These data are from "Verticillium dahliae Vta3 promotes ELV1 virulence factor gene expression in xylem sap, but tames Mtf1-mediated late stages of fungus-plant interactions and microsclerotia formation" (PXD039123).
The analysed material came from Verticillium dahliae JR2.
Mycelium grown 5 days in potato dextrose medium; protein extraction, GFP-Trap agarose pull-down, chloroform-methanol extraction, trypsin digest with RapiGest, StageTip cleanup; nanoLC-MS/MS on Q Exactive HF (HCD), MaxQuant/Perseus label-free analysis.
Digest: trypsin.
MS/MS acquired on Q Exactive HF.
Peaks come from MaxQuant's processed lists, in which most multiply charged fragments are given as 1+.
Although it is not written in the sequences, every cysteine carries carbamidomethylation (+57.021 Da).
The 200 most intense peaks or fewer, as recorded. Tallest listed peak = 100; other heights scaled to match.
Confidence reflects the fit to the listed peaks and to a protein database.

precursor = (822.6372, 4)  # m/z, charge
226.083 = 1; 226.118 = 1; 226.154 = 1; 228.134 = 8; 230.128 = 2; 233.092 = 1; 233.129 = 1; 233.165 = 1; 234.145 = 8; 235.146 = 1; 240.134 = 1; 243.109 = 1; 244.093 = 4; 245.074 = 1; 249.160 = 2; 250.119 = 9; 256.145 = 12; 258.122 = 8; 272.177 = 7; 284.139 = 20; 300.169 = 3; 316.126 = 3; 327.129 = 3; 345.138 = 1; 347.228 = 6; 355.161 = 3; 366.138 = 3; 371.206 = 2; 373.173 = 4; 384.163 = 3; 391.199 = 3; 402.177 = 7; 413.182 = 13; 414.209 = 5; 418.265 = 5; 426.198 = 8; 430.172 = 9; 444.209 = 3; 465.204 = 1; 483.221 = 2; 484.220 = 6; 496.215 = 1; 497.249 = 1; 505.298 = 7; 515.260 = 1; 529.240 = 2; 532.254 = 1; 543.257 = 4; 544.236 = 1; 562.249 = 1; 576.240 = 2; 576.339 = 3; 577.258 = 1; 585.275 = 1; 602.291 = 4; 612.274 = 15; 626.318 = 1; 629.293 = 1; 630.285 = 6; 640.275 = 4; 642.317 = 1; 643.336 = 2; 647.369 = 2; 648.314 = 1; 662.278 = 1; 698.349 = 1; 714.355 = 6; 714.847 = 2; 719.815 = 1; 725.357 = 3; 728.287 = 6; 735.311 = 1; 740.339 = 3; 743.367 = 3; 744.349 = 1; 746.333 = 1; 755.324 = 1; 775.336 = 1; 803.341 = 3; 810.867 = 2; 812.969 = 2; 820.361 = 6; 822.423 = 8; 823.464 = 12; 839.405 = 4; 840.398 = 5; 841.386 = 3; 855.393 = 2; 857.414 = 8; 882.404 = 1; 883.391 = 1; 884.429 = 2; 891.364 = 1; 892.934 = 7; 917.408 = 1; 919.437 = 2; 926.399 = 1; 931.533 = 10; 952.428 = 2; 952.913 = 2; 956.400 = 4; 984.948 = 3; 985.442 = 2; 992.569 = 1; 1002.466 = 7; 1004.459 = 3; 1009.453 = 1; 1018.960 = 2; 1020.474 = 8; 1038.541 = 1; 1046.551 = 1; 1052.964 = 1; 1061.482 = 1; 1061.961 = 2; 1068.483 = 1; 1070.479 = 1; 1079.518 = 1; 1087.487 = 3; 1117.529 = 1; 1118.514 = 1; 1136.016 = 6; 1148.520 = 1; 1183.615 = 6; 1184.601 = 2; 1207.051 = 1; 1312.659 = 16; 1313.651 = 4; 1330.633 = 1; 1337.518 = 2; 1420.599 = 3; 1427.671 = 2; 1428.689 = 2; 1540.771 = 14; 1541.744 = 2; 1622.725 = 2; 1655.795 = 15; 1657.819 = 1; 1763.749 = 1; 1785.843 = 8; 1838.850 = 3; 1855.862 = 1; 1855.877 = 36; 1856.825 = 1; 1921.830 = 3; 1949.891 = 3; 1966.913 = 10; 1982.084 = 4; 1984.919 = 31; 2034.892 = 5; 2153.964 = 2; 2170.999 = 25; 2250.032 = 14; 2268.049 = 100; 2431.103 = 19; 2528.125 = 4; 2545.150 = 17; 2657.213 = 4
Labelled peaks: 234.145: y(2), 347.228: y(3), 418.265: y(4), 505.298: y(5), 576.339: y(6), 647.369: y(7), 931.533: y(9), 1046.551: y(10), 1183.615: y(11), 1312.659: y(12), 1427.671: y(13), 714.355: y(13)²⁺, 1540.771: y(14), 1655.795: y(15), 892.934: y(16)²⁺, 1855.877: y(17), 1984.919: y(18), 2170.999: y(19), 2268.049: y(20), 2431.103: y(21), 2545.150: y(22), 373.173: b(4), 444.209: b(5), 630.285: b(6), 743.367: b(7), 857.414: b(8), 1020.474: b(9), 1117.529: b(10), 648.314: y(12)-NH3²⁺, 1838.850: y(17)-NH3, 919.437: y(17)-H2O²⁺, 1966.913: y(18)-H2O, 2153.964: y(19)-NH3, 2250.032: y(20)-H2O, 1207.051: y(21)-H2O²⁺, 2528.125: y(22)-NH3, 240.134: b(3)-H2O, 355.161: b(4)-H2O, 426.198: b(5)-H2O, 612.274: b(6)-H2O, 725.357: b(7)-H2O, 839.405: b(8)-H2O, 840.398: b(8)-NH3, 1002.466: b(9)-H2O, 602.291: a(6), 228.134: internal IN, 230.128: internal AW-CO, 244.093: internal GDA, 256.145: internal PW-CO, 258.122: internal AW, 272.177: internal WI-CO, 284.139: internal PW, 300.169: internal WI, 316.126: internal WE, 371.206: internal AWI, 391.199: internal INY, 413.182: internal PWE, 430.172: internal GDAW, 484.220: internal PWEA, 728.287: internal PWEAED, 235.146: y(2) isotope
Putative peptide: TVGDAWINYPWEAEDIDEHDRQAASALSK
Probability: 99%
Modifications: none
Elemental formula: C144H211N39O50
Mass error: +0.9 ppm
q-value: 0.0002
Observed mass: 3286.520 Da
Order not shown by the fragments: T1-D4, R21-Q22, S28-K29